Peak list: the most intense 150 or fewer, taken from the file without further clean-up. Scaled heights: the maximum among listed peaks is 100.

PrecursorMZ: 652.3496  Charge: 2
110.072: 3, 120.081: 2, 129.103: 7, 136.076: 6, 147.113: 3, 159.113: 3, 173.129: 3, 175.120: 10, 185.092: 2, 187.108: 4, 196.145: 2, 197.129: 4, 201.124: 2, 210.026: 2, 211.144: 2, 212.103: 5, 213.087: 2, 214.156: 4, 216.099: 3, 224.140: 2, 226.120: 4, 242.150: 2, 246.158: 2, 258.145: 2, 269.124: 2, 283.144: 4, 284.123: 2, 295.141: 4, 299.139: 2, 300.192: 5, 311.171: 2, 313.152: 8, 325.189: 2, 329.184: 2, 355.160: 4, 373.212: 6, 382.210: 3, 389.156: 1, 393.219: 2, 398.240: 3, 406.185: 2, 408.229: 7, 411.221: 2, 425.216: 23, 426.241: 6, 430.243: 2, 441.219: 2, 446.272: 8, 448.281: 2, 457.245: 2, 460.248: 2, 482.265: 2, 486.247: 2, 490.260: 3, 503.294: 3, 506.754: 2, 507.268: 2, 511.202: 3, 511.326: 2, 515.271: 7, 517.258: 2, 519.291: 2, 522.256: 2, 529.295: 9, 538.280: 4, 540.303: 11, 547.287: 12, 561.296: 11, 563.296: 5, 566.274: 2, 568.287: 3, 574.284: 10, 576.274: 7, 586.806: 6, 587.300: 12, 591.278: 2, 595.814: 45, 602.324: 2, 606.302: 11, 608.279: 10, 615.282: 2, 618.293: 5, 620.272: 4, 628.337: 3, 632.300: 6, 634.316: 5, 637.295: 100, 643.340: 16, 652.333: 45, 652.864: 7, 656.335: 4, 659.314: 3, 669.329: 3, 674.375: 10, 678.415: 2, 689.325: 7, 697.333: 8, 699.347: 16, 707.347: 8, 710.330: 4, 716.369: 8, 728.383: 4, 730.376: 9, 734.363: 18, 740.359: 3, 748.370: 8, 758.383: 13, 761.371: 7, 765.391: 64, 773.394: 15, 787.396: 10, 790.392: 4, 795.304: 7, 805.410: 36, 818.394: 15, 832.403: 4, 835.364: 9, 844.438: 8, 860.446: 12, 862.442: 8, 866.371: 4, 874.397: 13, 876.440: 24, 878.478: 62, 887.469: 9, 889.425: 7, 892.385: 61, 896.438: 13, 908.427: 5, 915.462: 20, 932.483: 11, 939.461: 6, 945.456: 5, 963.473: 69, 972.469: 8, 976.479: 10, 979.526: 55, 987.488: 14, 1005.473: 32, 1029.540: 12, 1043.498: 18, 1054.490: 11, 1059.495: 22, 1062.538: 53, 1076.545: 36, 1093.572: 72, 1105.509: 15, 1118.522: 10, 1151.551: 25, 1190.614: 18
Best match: QLVSAAQTVC[+57.0215]AR
Conf.: 85%
Theoretical neutral mass: 1302.6714 Da
Precursor error: +10.1 ppm
Intensity explained: 17%
Bond coverage: 9 of 11
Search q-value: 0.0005
From protein: Uncharacterized protein (BN1205_067910, B9Q850)
Taxon: Toxoplasma gondii
Precursor neutral mass: 1302.685 Da
Stretches of unproven order: Q1-L2, T8-V9
Identified fragments:
175.120,y1
246.158,y2
406.185,y3
606.302,y5
734.363,y6
805.410,y7
876.440,y8
963.473,y9
1062.538,y10
242.150,b2
389.156,y3-NH3
787.396,y7-H2O
945.456,y9-H2O
224.140,b2-H2O
411.221,b4-NH3
482.265,b5-NH3
214.156,a2
643.340,parent-H2O(2+)
Looks chimeric with: SVIIGC[+57.0215]TGGSPEK (2+, m/z 652.83): y1 147.113, b2 187.108, b3 300.192, y3 373.212, y6 574.284, y8 835.364, y9 892.385, y10 1005.473

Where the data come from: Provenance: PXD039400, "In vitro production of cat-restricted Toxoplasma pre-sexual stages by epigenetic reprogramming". The study's record names Homo sapiens and Toxoplasma gondii RH. Sample details: strain: RH AP2XII-1 mAID / AP2XI-2 mAID; material: infected human foreskin fibroblast cells; genotype: AP2XII-1 and AP2XI-2 conditional double knockdown (auxin-inducible degron); treatment: indole-3-acetic acid (AP2 depletion); time: 48 h; medium: DMEM with 10% fetal bovine serum. Enzyme: trypsin. The measurements were made on Q Exactive HF.